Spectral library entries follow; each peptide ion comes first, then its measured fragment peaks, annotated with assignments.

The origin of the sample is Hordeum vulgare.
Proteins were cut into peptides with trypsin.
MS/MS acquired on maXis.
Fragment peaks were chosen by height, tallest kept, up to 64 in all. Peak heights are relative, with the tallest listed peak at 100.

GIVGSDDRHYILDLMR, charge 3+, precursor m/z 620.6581
#1 [270.185,24] = b3
#2 [277.154,16]
#3 [282.130,15]
#4 [286.160,13]
#5 [306.163,13] = y2
#6 [325.149,14]
#7 [338.130,13]
#8 [341.682,13]
#9 [342.192,14]
#10 [358.202,17]
#11 [358.241,12]
#12 [389.702,12]
#13 [398.190,15]
#14 [398.690,26]
#15 [412.688,17]
#16 [413.224,13]
#17 [416.187,13]
#18 [416.288,17]
#19 [419.244,86] = y3
#20 [428.263,14]
#21 [434.207,15]
#22 [445.224,14]
#23 [447.705,15]
#24 [448.207,30]
#25 [455.238,15]
#26 [473.279,14]
#27 [474.192,12]
#28 [474.245,13]
#29 [476.252,15]
#30 [489.203,15]
#31 [490.280,19]
#32 [496.267,13]
#33 [503.243,12]
#34 [504.750,14]
#35 [516.260,20] = y4-H2O
#36 [522.751,19]
#37 [527.281,15]
#38 [527.334,15]
#39 [534.270,45] = y4
#40 [545.315,14]
#41 [547.295,12]
#42 [554.281,14]
#43 [559.284,14]
#44 [559.333,21]
#45 [561.806,13]
#46 [589.308,12]
#47 [601.365,12]
#48 [624.341,12]
#49 [647.359,100] = y5
#50 [664.409,42]
#51 [666.350,14] = y10^2
#52 [687.304,15]
#53 [719.392,13]
#54 [720.367,19]
#55 [735.443,48]
#56 [760.443,61] = y6
#57 [767.427,13]
#58 [795.393,26]
#59 [798.428,15]
#60 [824.367,12]
#61 [845.433,15] = y14^2
#62 [848.528,34]
#63 [923.507,20] = y7
#64 [961.614,21]
Estimated confidence: 99%

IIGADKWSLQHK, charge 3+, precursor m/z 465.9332
#1 [260.115,13]
#2 [266.165,31] = y2-H2O
#3 [273.133,11]
#4 [282.140,13]
#5 [284.174,77] = y2
#6 [284.197,44] = b3
#7 [297.158,12]
#8 [312.177,20]
#9 [315.178,16]
#10 [319.163,14]
#11 [333.187,26]
#12 [354.179,33]
#13 [357.180,34] = int. IGAD
#14 [359.134,10]
#15 [365.201,11]
#16 [370.243,11]
#17 [372.189,29] = int. GADK
#18 [379.215,16]
#19 [383.237,12]
#20 [386.171,10]
#21 [393.219,30]
#22 [396.208,12]
#23 [399.228,20]
#24 [400.269,38]
#25 [402.218,11] = int. KWS
#26 [409.202,12]
#27 [410.706,13]
#28 [411.205,32]
#29 [412.233,20] = y3
#30 [425.234,13]
#31 [430.215,10] = int. DKW
#32 [437.251,15]
#33 [440.220,16]
#34 [449.218,17]
#35 [452.237,10]
#36 [480.296,26]
#37 [484.261,26]
#38 [490.275,17]
#39 [499.343,18]
#40 [510.242,16]
#41 [517.277,16]
#42 [521.268,19]
#43 [525.319,19] = y4
#44 [530.279,23]
#45 [539.310,28]
#46 [540.262,16]
#47 [558.271,27]
#48 [585.382,12]
#49 [594.338,31] = y5-H2O
#50 [606.326,17]
#51 [612.351,97] = y5
#52 [614.380,10]
#53 [625.342,10] = b11^2
#54 [630.366,12]
#55 [645.305,13]
#56 [646.408,33]
#57 [652.324,21]
#58 [657.300,16]
#59 [688.386,13]
#60 [723.350,13]
#61 [759.492,40]
#62 [780.411,18] = y6-H2O
#63 [798.433,100] = y6
#64 [1041.536,11]
Estimated confidence: 99%

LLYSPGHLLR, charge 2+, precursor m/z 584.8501
#1 [276.116,4]
#2 [277.156,5] = int. LY
#3 [282.143,6]
#4 [284.126,15]
#5 [288.207,6] = y2
#6 [292.142,11] = int. PGH
#7 [305.184,14]
#8 [308.172,9] = int. GHL
#9 [309.135,6]
#10 [310.113,5]
#11 [312.189,5]
#12 [321.183,4]
#13 [336.183,6]
#14 [340.190,17]
#15 [345.165,5]
#16 [345.220,8]
#17 [346.715,7] = y6^2
#18 [355.206,5]
#19 [364.189,12] = int. LYS
#20 [364.240,4]
#21 [369.217,8]
#22 [377.229,4]
#23 [379.200,5]
#24 [390.238,20] = b3
#25 [392.182,7]
#26 [395.160,5]
#27 [397.209,12]
#28 [401.291,16] = y3
#29 [405.225,10] = int. PGHL
#30 [413.210,4]
#31 [418.138,5]
#32 [422.231,6]
#33 [434.226,6]
#34 [440.242,7]
#35 [442.234,4]
#36 [444.224,5]
#37 [450.233,5]
#38 [453.288,5]
#39 [458.762,7]
#40 [465.220,4]
#41 [468.246,10]
#42 [476.278,13]
#43 [492.257,9]
#44 [496.216,4]
#45 [502.244,5]
#46 [513.241,6]
#47 [517.335,7]
#48 [518.305,8]
#49 [521.259,8]
#50 [538.348,6] = y4
#51 [575.321,5]
#52 [595.363,19] = y5
#53 [604.339,6]
#54 [632.384,4]
#55 [675.397,11] = y6-NH3
#56 [692.423,100] = y6
#57 [692.495,5]
#58 [715.430,9]
#59 [727.340,4]
#60 [768.420,4]
#61 [779.456,55] = y7
#62 [828.418,4]
#63 [941.589,4]
#64 [942.517,46] = y8
Estimated confidence: 99%